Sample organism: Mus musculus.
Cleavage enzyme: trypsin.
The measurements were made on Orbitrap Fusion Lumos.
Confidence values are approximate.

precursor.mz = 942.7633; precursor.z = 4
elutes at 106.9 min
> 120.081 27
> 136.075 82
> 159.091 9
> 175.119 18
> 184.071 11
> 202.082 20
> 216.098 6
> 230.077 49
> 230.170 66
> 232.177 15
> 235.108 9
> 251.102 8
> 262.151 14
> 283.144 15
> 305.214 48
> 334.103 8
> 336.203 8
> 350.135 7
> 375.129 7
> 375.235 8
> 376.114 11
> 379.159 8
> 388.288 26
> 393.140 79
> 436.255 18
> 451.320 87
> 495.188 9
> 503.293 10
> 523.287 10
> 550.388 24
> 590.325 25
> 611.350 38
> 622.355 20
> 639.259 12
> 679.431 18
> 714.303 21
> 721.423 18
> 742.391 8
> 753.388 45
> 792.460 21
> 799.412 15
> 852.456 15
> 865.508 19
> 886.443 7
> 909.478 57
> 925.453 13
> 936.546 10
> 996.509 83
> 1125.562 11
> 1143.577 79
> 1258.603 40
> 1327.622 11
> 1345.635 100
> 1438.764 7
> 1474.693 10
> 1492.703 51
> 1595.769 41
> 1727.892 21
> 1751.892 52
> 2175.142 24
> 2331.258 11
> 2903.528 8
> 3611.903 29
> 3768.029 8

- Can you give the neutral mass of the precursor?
  (m/z − 1.00728) × 4 = 3767.024 Da.

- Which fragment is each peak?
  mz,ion
120.08,F immonium
136.08,Y immonium
159.09,W immonium
305.21,cleaved tag
350.14,int YAD
436.26,b1+
451.32,y1+
523.29,b2+
550.39,y2+
622.36,b3+
679.43,y3+
721.42,b4+
792.46,b5+
865.51,y4+
936.55,y5+
1751.89,b13+
2331.26,b15+
2903.53,b20+
3768.03,prec+

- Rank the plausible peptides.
  [TMTpro]-MSVVAPVREEYADFK[TMTpro]PFEQAWEVK[TMTpro]
Confidence in the match: 99%
Competing matches: n/a

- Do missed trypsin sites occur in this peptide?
  Yes; the enzyme missed 1, after R8.

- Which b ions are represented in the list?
  b1, b2, b3, b4, b5, b13, b15 and b20.

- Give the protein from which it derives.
  Reticulon-4 (Rtn4, Q99P72), residues 357 to 380.

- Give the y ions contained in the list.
  y1, y2, y3, y4 and y5.